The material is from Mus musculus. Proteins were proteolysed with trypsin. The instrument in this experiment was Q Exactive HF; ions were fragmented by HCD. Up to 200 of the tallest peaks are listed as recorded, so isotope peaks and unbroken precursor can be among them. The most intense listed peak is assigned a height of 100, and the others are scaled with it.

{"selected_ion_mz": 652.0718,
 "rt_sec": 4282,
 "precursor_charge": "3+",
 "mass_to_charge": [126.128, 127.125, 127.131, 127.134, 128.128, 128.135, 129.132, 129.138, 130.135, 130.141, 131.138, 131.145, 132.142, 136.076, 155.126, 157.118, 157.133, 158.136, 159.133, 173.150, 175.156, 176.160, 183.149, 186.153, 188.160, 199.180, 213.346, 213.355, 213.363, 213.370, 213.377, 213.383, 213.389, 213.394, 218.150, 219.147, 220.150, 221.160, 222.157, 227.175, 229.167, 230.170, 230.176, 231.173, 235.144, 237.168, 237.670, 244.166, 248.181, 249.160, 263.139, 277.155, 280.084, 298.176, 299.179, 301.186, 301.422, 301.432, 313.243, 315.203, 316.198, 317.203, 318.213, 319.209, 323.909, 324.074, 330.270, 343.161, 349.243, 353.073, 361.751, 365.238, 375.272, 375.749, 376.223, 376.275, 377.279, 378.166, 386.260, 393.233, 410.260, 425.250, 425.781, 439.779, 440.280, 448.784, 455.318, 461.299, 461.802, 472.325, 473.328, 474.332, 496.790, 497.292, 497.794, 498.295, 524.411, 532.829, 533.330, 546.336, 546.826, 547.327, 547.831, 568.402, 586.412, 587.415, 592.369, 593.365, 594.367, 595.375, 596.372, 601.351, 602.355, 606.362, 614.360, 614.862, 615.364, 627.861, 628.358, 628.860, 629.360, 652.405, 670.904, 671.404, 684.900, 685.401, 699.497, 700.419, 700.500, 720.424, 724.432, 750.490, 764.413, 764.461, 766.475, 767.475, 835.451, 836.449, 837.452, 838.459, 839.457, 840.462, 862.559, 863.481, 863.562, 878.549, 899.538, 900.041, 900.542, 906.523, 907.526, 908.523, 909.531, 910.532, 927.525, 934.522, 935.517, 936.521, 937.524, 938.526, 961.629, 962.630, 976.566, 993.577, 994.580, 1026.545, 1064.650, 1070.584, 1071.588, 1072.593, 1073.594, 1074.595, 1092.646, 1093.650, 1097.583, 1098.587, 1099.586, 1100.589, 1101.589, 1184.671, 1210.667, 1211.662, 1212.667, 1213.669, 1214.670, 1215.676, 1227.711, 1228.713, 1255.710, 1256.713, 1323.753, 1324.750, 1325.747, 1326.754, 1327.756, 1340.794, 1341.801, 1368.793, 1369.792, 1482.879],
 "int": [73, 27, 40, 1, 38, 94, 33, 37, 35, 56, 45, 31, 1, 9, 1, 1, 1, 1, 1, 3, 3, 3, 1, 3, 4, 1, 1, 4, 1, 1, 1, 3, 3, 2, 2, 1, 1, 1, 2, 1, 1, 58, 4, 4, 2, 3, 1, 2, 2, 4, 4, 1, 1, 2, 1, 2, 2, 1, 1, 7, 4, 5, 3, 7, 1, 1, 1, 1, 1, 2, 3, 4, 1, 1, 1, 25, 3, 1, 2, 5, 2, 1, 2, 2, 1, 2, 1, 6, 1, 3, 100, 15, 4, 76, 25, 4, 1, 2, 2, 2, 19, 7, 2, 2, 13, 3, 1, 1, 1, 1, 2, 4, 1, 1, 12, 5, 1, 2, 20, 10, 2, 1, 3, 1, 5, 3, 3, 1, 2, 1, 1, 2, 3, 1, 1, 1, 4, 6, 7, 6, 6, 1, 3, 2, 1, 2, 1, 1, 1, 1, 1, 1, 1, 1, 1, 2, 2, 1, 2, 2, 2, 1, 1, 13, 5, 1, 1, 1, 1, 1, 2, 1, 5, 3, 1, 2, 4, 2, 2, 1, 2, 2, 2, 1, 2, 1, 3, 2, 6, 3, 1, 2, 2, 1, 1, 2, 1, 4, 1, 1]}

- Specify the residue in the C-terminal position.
  Lysine [K].

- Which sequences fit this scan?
  (tmt)-YK(tmt)QDVYLLPK(tmt) (very high)

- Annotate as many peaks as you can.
  376.275 is y1, 473.328 is y2, 237.168 is y2²⁺, 586.412 is y3, 699.497 is y4, 862.559 is y5, 961.629 is y6, 393.233 is b1, 750.490 is b2, 375.749 is b2²⁺, 878.549 is b3, 439.779 is b3²⁺, 993.577 is b4, 497.292 is b4²⁺, 1092.646 is b5, 546.826 is b5²⁺, 1255.710 is b6, 628.358 is b6²⁺, 1368.793 is b7, 684.900 is b7²⁺, 455.318 is y2-H2O, 568.402 is y3-H2O, 365.238 is a1, 1064.650 is a5, 1227.711 is a6, 1340.794 is a7, 199.180 is int(LL-CO), 227.175 is int(LL), 235.144 is int(VY-CO), 249.160 is int(YL-CO), 263.139 is int(VY), 277.155 is int(YL), 343.161 is int(QDV), 376.223 is int(VYL), 378.166 is int(DVY), 601.351 is int(K(tmt)QD), 700.419 is int(K(tmt)QDV), 136.076 is imm. Y, 230.170 is cleaved tag, 126.128 is tag reporter, 127.125 is tag reporter, 127.131 is tag reporter, 127.134 is tag reporter, 128.128 is tag reporter, 128.135 is tag reporter, 129.132 is tag reporter, 129.138 is tag reporter, 130.135 is tag reporter, 130.141 is tag reporter, 131.138 is tag reporter, 131.145 is tag reporter, 132.142 is tag reporter isotope, 231.173 is cleaved tag isotope, 237.670 is y2²⁺ isotope, 377.279 is y1 isotope, 440.280 is b3²⁺ isotope, 474.332 is y2 isotope, 497.794 is b4²⁺ isotope, 498.295 is b4²⁺ 2nd isotope, 547.327 is b5²⁺ isotope, 547.831 is b5²⁺ 2nd isotope, 587.415 is y3 isotope, 602.355 is int(K(tmt)QD) isotope, 628.860 is b6²⁺ isotope, 629.360 is b6²⁺ 2nd isotope, 685.401 is b7²⁺ isotope, 700.500 is y4 isotope, 863.562 is y5 isotope, 962.630 is y6 isotope, 994.580 is b4 isotope, 1093.650 is b5 isotope, 1228.713 is a6 isotope, 1256.713 is b6 isotope, 1341.801 is a7 isotope, 1369.792 is b7 isotope